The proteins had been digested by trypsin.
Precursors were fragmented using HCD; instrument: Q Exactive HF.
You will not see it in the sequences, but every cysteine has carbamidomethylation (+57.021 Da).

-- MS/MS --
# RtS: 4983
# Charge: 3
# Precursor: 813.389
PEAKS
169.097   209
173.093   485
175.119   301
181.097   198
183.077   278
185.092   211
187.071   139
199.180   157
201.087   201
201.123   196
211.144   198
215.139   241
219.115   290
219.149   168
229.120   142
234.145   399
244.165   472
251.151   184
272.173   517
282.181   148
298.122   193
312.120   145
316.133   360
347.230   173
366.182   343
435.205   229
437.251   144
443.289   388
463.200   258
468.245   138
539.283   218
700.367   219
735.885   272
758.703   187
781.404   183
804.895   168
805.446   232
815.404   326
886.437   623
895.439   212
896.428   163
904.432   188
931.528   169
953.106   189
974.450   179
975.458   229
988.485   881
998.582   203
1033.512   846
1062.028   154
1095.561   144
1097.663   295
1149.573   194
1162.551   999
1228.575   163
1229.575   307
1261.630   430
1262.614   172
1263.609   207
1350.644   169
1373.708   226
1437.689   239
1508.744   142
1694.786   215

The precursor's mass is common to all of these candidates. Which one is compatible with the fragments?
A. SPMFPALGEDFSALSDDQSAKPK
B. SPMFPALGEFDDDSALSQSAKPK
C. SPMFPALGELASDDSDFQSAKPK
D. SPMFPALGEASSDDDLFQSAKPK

D

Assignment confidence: 99%
Labelled peaks:
* 185.092 = b2
* 244.165 = y2
* 282.181 = internal PAL
* 298.122 = b3-18
* 316.133 = b3
* 435.205 = a4
* 463.200 = b4
* 468.245 = internal PALGE
* 539.283 = internal PALGEA
* 805.446 = y7
* 895.439 = y17-18^2
* 904.432 = y17^2
* 988.485 = y19^2
* 1062.028 = y20^2
* 1263.609 = y11
* 1350.644 = y12
* 1437.689 = y13
* 1508.744 = y14
* 1694.786 = y16